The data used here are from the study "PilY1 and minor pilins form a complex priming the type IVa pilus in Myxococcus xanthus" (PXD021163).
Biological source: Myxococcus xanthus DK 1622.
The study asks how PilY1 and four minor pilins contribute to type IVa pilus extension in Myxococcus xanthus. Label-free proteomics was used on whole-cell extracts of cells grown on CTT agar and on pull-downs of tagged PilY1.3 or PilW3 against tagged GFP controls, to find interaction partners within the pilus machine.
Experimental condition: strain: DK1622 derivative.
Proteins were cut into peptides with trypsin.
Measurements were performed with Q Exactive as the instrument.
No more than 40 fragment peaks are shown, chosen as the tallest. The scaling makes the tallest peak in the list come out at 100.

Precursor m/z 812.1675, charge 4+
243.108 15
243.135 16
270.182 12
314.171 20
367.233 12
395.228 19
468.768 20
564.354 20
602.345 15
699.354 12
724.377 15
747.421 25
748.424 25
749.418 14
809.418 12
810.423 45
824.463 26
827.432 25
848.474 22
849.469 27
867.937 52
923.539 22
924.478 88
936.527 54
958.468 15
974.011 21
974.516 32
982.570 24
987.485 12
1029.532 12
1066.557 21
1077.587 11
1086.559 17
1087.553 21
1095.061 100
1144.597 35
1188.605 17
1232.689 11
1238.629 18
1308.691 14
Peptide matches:
#1 ELAVASGAAGMVGGQVLDTAEDRPSALDYLIR 0.90
PTMs: none; Formula: C139H229N39O48S; Calculated monoisotopic mass: 3244.6398 Da; Precursor error: +0.3 ppm; Intensity explained: 62%; Cleavages seen: 14 of 31; Protein's organism: Myxococcus xanthus; Neutral mass: 3244.641 Da
Peaks accounted for: 1095.06 [y20(2+)], 924.48 [y16(2+)], 867.94 [y15(2+)], 810.42 [y14(2+)], 1144.60 [y21(2+)], 974.52 [y17(2+) M+1], 827.43 [b10], 974.01 [y17(2+)], 1066.56 [y19(2+)], 564.35 [y4], 314.17 [b3], 395.23 [b4-H2O], 1238.63 [y23(2+)], 1086.56 [y20-NH3(2+)], 243.14 [b2], 602.35 [y10(2+)], 243.11 [internal-GGQ], 724.38 [y12(2+)], 958.47 [b11], 809.42 [b10-H2O], 1029.53 [y18-NH3(2+)]